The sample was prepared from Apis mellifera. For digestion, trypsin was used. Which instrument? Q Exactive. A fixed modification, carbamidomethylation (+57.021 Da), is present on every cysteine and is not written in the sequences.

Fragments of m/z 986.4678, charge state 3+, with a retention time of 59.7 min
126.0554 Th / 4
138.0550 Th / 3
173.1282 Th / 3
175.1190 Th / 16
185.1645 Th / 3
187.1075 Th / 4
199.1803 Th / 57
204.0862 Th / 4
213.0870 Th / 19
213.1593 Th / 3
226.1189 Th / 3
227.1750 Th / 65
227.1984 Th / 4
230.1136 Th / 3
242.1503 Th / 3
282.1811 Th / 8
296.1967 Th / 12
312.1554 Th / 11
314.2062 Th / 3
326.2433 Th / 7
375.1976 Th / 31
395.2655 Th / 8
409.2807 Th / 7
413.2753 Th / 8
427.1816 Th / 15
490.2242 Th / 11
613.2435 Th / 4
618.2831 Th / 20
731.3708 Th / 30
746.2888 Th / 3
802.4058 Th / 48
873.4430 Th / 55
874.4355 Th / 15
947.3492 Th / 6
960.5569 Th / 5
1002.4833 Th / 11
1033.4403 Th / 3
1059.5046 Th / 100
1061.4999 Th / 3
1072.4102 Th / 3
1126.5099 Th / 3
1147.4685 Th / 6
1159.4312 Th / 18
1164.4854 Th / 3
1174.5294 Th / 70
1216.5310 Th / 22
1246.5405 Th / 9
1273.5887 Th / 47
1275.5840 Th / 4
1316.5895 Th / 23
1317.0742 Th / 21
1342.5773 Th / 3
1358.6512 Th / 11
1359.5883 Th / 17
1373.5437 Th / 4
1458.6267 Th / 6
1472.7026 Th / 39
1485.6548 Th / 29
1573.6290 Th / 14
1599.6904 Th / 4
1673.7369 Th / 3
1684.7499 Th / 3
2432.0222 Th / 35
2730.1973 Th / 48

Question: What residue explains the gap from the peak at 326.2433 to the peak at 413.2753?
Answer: Peak-to-peak difference 87.0320; matches serine (S), residue mass 87.0320.

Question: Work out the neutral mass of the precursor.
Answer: Taking the proton mass 1.00728 off the m/z and then multiplying by 3 gives 2956.382 Da.

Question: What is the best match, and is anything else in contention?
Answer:
  LLVSLSCANRDENPDVDGEAAIQDAER (confident, 99%)

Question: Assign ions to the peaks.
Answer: 175.1190 y1, 185.1645 int(LV-CO), 187.1075 int(VS), 199.1803 a2, 213.0870 int(PD), 213.1593 int(LV), 227.1750 b2, 242.1503 int(IQ), 312.1554 int(PDV), 326.2433 b3, 375.1976 y3, 395.2655 b4-H2O, 413.2753 b4, 427.1816 int(PDVD), 490.2242 y4, 613.2435 int(PDVDGE), 618.2831 y5, 731.3708 y6, 802.4058 y7, 873.4430 y8, 1002.4833 y9, 1059.5046 y10, 1164.4854 y21-NH3²⁺, 1174.5294 y11, 1216.5310 y22²⁺, 1273.5887 y12, 1316.5895 y24²⁺, 1472.7026 b13, 2432.0222 y22

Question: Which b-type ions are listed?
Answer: b2, b3, b4 and b13.

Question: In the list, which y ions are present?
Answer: y1, y3, y4, y5, y6, y7, y8, y9, y10, y11, y12, y22 and y24.

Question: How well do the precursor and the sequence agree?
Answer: We calculate m/z 986.4684, so the error is -0.6 ppm.